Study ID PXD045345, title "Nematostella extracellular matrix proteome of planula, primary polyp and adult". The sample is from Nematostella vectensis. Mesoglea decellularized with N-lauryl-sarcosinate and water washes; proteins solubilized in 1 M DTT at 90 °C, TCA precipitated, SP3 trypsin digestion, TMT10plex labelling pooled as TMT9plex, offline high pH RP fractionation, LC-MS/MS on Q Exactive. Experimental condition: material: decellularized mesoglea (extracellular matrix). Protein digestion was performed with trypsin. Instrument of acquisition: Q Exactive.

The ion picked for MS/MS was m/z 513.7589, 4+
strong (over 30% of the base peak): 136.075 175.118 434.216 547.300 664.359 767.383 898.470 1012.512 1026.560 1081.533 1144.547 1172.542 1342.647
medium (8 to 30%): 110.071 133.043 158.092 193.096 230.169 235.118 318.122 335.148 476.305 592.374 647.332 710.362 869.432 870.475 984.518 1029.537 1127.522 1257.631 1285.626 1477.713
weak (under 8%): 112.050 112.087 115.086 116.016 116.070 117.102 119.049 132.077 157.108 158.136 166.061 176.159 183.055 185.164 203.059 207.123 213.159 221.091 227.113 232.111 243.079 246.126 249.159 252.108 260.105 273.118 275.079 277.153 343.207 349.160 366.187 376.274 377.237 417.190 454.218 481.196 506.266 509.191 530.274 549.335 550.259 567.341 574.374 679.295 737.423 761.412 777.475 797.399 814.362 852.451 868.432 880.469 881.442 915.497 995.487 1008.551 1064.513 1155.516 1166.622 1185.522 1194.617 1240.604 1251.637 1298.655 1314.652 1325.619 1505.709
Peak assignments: imm. H (110.071) | imm. R-NH3 (112.087) | imm. C(cam) (133.043) | imm. Y (136.075) | y1-H2O (157.108) | y1-NH3 (158.092) | y1 (175.118) | int(IV-CO) (185.164) | int(GY-CO) (193.096) | int(PH-CO) (207.123) | int(IV) (213.159) | int(GY) (221.091) | whole tag (230.169) | int(VC(cam)-CO) (232.111) | int(PH) (235.118) | int(YI-CO) (249.159) | int(HN) (252.108) | int(VC(cam)) (260.105) | int(NC(cam)) (275.079) | int(YI) (277.153) | y2-NH3 (318.122) | y2 (335.148) | int(PHN) (349.160) | y3-NH3 (417.190) | y3 (434.216) | int(PHNC(cam)) (509.191) | y4-NH3 (530.274) | y4 (547.300) | b2 (549.335) | b3-NH3 (647.332) | b3 (664.359) | int(PHNC(cam)LG) (679.295) | y5 (710.362) | b4 (761.412) | y6 (767.383) | a5 (870.475) | y7 (880.469) | b5-NH3 (881.442) | b5 (898.470) | a6 (984.518) | b6-NH3 (995.487) | b6 (1012.512) | a7 (1144.547) | b7-NH3 (1155.516) | b7 (1172.542) | a8 (1257.631) | b8 (1285.626) | a9 (1314.652) | b9-NH3 (1325.619) | b9 (1342.647) | a10 (1477.713) | b10 (1505.709)
Interpretation: (tmt)-YRDPHNC(cam)LGYIVC(cam)R
Posterior probability: 99%
PTMs: a TMT 6/10/11-plex tag on the N-terminus, carbamidomethylation on C7 and carbamidomethylation on C13
Formula: C86[13C]4H139N26[15N]O24S2
Calculated monoisotopic mass: 2051.0032 Da
Mass error: +1.6 ppm
Cleavages seen: 12 of 13
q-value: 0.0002
Organism: Nematostella vectensis
Measured neutral mass: 2051.006 Da
Stretches of unproven order: Y1-R2